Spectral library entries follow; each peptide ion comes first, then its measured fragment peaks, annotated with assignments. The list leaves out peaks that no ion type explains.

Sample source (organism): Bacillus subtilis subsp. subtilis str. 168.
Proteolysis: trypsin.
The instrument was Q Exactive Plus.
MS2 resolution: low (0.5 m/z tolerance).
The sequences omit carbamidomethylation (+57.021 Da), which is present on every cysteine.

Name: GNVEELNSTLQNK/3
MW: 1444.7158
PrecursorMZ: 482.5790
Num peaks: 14
172.01 46 b2
271.12 65 b3
302.38 38 y5 2+
336.88 31 y6-H2O 2+
345.65 42 y6 2+
389.22 71 y3
400.28 57 b4
502.44 79 y4
529.03 63 b5 or b10 2+
588.41 60 y10 2+
603.26 44 y5
637.81 100 y11 2+
642.33 33 b6
756.33 30 b7
Chance of being right: 0.99

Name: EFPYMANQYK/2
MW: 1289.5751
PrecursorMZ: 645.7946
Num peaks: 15
249.16 2 a2
259.03 2 b2-H2O
277.11 2 b2
310.21 3 y2
356.18 3 b3-H2O
438.33 3 y3
507.82 100 y8 2+
519.09 14 b4-H2O
552.30 16 y4
650.21 2 b5-H2O
721.18 9 b6-H2O
754.41 13 y6
917.39 4 y7
1014.44 16 y8
1126.55 5 b9-H2O
Chance of being right: 0.99

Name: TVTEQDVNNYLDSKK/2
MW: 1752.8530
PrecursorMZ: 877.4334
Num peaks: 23
362.15 20 y3
477.14 44 y4
572.23 10 y5-H2O
590.27 28 y5
656.34 13 b6-H2O
662.36 10 y11 2+
674.01 16 b6
726.86 13 y12 2+
755.38 11 b7-H2O
777.34 100 y13 2+
964.36 19 y8-NH3
981.48 66 y8
982.62 22 y8 isotope
1080.50 53 y9
1081.63 29 y9 isotope
1177.56 16 y10-H2O
1195.61 68 y10
1196.70 22 y10 isotope
1306.51 30 y11-NH3
1323.57 19 y11
1324.72 10 y11 isotope
1392.41 13 b12
1553.70 10 y13
Chance of being right: 0.99

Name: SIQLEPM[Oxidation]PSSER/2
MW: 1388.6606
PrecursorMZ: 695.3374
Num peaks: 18
329.22 3 b3
410.29 4 y7 2+
424.06 2 b4-H2O
442.14 4 b4
543.20 2 a5
553.13 9 b5-H2O
571.16 21 b5
575.30 9 y5
586.26 8 y10-H2O 2+
595.29 11 y10 2+
815.36 4 b7
819.34 100 y7
820.39 12 y7 isotope
948.43 16 y8
949.49 2 y8 isotope
999.48 1 b9
1061.46 9 y9
1062.50 1 y9 isotope
Chance of being right: 0.99

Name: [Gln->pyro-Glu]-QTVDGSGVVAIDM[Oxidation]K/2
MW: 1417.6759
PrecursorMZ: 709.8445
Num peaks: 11
409.24 56 y3
522.36 30 y4
554.34 17 b6-NH3 or y11 2+
571.56 38 b6
593.31 64 y5
628.46 27 b7
654.38 12 y13 2+
848.49 26 y8
897.65 48 b10
992.36 38 y10
1010.33 100 b11
Chance of being right: 0.99

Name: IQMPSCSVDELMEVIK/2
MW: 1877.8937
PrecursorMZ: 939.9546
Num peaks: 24
373.17 5 b3
619.32 3 y5
732.40 2 y6
754.12 32 y13 2+
819.65 100 y14 2+
861.46 6 y7
976.48 8 y8
977.47 3 y8 isotope
1075.50 3 y9
1162.47 7 y10
1163.48 4 y10 isotope
1260.57 3 b11
1322.64 3 y11
1323.61 2 y11 isotope
1391.58 2 b12
1409.66 4 y12
1488.68 2 y13-H2O
1506.64 88 y13
1507.66 49 y13 isotope
1619.65 7 b14
1637.61 30 y14
1638.73 15 y14 isotope
1732.69 2 b15
1733.73 2 b15 isotope
Chance of being right: 0.99